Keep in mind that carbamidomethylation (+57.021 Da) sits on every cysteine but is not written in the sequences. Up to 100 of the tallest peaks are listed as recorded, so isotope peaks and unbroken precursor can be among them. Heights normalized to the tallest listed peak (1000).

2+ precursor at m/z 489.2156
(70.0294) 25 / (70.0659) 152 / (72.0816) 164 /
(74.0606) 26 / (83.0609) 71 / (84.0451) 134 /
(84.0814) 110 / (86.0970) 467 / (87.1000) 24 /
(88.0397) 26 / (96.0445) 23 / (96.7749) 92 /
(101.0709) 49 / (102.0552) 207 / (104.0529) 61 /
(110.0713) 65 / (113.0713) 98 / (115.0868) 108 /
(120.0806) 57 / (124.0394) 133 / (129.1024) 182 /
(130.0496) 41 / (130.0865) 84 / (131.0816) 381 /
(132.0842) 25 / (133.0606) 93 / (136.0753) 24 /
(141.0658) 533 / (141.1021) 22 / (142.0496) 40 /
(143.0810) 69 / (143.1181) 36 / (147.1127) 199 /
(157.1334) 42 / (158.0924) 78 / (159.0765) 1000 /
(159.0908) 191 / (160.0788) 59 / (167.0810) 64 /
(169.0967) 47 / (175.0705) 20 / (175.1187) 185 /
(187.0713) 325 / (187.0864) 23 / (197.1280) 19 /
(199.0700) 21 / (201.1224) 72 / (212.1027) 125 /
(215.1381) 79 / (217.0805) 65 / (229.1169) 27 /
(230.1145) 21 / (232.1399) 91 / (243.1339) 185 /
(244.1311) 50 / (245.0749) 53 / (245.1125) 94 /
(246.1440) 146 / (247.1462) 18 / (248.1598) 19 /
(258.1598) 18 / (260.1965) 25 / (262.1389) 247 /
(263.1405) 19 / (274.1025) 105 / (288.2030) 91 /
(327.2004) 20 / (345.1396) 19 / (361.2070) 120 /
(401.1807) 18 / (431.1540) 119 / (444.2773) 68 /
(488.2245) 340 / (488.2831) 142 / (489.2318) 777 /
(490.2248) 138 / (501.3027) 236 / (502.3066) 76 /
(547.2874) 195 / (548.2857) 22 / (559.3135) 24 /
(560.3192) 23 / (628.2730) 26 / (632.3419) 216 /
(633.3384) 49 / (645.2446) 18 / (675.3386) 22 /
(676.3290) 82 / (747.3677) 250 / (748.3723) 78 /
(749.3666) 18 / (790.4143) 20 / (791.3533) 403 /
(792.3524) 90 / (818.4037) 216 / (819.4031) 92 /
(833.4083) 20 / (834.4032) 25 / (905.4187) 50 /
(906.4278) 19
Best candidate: GEDEWVDK
Match probability: 99%
Mods: none
Calculated monoisotopic mass: 976.4138 Da
Mass error: +2.9 ppm
Share of listed intensity explained: 37%
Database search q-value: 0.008
Peak labels:
- 147.1127: y1 +K
- 262.1389: y2 +D
- 361.2070: y3 +V
- 547.2874: y4 +W
- 676.3290: y5 +E
- 791.3533: y6 +D
- 187.0713: b2 +GE
- 129.1024: y1-H2O
- 130.0865: y1-NH3
- 244.1311: y2-H2O
- 245.1125: y2-NH3
- 159.0765: a2
- 274.1025: a3
- 401.1807: internal-WVD
- 431.1540: internal-DEW
- 72.0816: V immonium
- 84.0451: E-H2O immonium
- 84.0814: K-NH3 immonium
- 88.0397: D immonium
- 102.0552: E immonium
- 159.0908: W immonium
- 160.0788: a2 isotope
- 263.1405: y2 isotope
- 548.2857: y4 isotope
- 792.3524: y6 isotope

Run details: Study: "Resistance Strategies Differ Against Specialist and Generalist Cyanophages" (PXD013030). Sample details: organism: Synechococcus; treatment: cyanophage infection. For digestion, trypsin was used. Setup: Q Exactive, HCD.